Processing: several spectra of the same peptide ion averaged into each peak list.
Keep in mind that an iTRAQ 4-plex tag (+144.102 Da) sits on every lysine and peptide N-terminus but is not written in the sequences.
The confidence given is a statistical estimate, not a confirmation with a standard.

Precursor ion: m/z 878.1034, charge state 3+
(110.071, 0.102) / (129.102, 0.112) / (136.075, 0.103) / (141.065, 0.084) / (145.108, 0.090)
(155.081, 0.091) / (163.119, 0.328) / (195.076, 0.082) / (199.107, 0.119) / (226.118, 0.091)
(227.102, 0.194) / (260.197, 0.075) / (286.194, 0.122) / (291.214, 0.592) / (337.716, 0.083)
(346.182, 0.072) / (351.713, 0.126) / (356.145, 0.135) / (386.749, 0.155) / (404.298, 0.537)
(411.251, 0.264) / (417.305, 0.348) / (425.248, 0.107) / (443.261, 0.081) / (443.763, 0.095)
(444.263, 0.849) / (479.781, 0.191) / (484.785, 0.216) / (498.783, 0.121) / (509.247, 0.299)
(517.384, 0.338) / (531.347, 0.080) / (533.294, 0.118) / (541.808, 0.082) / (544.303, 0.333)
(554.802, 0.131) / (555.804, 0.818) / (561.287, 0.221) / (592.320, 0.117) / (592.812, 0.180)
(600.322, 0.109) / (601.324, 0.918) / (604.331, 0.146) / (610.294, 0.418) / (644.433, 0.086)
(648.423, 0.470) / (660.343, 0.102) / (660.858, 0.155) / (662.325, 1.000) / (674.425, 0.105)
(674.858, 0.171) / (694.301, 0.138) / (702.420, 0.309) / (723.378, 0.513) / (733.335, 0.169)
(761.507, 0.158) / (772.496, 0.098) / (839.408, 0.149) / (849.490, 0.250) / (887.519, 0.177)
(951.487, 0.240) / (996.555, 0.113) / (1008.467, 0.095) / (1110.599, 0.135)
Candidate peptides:
- KPGMFFNPEESELDLTYGNR 0.99
Monoisotopic mass: 2631.2883 Da; Explained intensity: 33%; Order not fixed by the main ion series: P2-G3, E9-E12, L13-D14, G18-R20
Marked peaks: 136.075 Y immonium | 145.108 whole tag | 286.194 b3++ | 346.182 y3 | 351.713 b4++ | 356.145 PEE internal | 417.305 b1 | 425.248 b5++ | 498.783 b6++ | 509.247 y4 | 555.804 b7++ | 604.331 b8++ | 610.294 y5 | 660.343 b9-NH3++ | 674.425 a4 | 694.301 PGMFFN internal | 702.420 b4 | 723.378 y6 | 849.490 b5 | 951.487 y8 | 996.555 b6 | 1110.599 b7

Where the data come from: The sample derives from Plasmodium falciparum. The spectra were recorded with HCD fragmentation.